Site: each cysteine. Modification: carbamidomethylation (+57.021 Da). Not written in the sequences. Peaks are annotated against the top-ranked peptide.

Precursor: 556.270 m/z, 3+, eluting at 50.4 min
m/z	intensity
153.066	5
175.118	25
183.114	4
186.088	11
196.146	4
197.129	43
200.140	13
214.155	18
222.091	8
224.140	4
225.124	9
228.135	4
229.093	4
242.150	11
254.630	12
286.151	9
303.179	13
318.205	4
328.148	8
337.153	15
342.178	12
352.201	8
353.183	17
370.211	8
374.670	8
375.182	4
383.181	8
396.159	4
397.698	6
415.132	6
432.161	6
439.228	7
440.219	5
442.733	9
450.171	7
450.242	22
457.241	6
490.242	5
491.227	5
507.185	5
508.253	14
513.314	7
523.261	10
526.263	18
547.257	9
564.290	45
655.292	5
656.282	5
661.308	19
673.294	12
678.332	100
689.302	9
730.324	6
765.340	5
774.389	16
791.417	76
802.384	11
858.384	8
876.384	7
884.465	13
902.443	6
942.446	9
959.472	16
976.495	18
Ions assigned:
- 678.332: y5
- 791.417: y6
- 564.290: y4
- 175.118: y1
- 450.242: y3
- 661.308: y5-NH3
- 214.155: a2
- 976.495: y8
- 526.263: b5-H2O
- 353.183: b3-NH3
- 774.389: y6-NH3
- 959.472: y8-NH3
- 200.140: int LN-CO
- 303.179: y2
- 673.294: b6-H2O
- 342.178: int LNN
- 186.088: int GQ
- 242.150: b2
- 547.257: y4-NH3
- 225.124: b2-NH3
- 286.151: y2-NH3
- 858.384: b8-H2O
- 370.211: b3
- 352.201: b3-H2O
- 876.384: b8
- 439.228: b4-H2O
- 902.443: y7-NH3
- 457.241: b4
- 730.324: b7-H2O
- 440.219: b4-NH3
- 228.135: int LN
- 224.140: b2-H2O
- 229.093: int NN
Putative IDs:
  QIQSSM(+15.99)GQLNNFQR, probability 99%
Modifications: oxidation on M6
Elemental formula: C68H111N23O24S
Calculated mass: 1665.7893 Da
Share of listed intensity explained: 68%
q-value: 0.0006
Species: Hypsibius exemplaris

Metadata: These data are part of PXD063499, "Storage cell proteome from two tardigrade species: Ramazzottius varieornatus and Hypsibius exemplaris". Organisms in this study: Ramazzottius varieornatus and Hypsibius exemplaris. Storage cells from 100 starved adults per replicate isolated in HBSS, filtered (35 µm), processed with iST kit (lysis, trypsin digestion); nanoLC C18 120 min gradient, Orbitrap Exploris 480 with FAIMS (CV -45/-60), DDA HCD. Conditions of this sample: material: storage cells; treatment: starved 48 h. The peptides result from digestion with trypsin. Data were collected with HCD fragmentation on Orbitrap Exploris 480.